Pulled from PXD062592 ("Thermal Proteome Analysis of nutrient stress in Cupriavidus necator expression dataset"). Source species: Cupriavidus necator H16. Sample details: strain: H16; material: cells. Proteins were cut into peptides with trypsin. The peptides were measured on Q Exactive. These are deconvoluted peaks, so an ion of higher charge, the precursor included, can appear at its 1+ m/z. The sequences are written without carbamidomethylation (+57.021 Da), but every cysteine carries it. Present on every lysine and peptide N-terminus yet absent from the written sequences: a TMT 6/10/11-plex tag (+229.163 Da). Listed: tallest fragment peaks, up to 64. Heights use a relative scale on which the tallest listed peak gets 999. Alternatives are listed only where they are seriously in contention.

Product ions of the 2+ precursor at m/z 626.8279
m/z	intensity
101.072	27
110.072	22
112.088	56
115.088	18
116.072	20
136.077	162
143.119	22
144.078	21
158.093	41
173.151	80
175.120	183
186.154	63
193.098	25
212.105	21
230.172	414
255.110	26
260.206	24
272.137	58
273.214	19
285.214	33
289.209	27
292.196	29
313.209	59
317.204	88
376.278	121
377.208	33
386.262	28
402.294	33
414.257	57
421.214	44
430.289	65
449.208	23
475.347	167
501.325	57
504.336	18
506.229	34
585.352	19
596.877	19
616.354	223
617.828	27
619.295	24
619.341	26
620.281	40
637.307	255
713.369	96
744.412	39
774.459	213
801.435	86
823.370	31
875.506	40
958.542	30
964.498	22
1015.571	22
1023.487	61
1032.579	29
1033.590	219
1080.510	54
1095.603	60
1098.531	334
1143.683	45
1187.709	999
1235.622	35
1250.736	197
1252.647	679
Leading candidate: SLADQGYNR (99%)
Mods: only the fixed ones | Precursor mass error: +0.2 ppm | Backbone bonds with an ion: 8 of 8 | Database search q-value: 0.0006 | Protein: Anthranilate synthase component 1 (trpE, Q0K6I3) | Protein positions: 8-16 | Observed mass: 1251.641 Da
Peak assignments: Imm-Q at 101.072, Imm-R-NH3 at 112.088, Imm-Y at 136.077, y1-NH3 at 158.093, y1 at 175.120, cleaved tag at 230.172, y2-NH3 at 272.137, a1 at 289.209, b1 at 317.204, a2 at 402.294, b2 at 430.289, b3 at 501.325, b4 at 616.354, precursor-H2O^2 at 617.828, y5-NH3 at 620.281, y5 at 637.307, b5 at 744.412, b6 at 801.435, y7 at 823.370, b7 at 964.498, precursor at 1252.647